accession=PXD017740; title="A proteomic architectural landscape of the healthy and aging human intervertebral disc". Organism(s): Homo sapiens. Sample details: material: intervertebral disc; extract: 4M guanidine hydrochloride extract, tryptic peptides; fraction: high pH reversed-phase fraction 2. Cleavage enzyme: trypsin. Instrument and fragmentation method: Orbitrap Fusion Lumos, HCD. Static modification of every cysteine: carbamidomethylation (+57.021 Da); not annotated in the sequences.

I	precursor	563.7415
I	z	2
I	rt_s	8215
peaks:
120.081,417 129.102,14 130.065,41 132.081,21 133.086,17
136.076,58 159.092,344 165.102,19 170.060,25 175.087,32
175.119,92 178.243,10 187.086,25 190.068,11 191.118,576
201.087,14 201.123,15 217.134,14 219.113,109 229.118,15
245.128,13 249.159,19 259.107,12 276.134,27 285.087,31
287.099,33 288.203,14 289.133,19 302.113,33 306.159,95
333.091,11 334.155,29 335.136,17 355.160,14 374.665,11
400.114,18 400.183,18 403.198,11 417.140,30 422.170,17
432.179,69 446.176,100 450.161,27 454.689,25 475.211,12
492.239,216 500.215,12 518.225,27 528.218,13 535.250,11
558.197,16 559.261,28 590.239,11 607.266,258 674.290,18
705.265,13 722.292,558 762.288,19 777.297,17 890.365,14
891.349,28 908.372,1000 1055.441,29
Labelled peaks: 175.12 = y1 +R, 306.16 = y2 +M, 492.24 = y3 +W, 607.27 = y4 +D, 722.29 = y5 +D, 908.37 = y6 +W, 454.69 = y6^2+, 1055.44 = y7 +F, 528.22 = y7^2+, 219.11 = b2 +AF, 289.13 = y2-NH3, 475.21 = y3-NH3, 590.24 = y4-NH3, 705.27 = y5-NH3, 890.37 = y6-H2O, 891.35 = y6-NH3, 446.18 = y6-NH3^2+, 191.12 = a2, 302.11 = internal WD, 334.16 = internal FW, 417.14 = internal WDD, 120.08 = F immonium, 159.09 = W immonium
Assignment: AFWDDWMR
Estimated confidence: 0.99
Alternatives: -
Modified residues: none | Precursor error: -1.6 ppm | Share of listed intensity explained: 83% | Bond coverage: 7 of 7 | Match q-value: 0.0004 | Protein: Alpha-1,3-mannosyl-glycoprotein 2-beta-N-acetylglucosaminyltransferase (MGAT1, P26572) | Location: 286-293 | Neutral mass: 1125.468 Da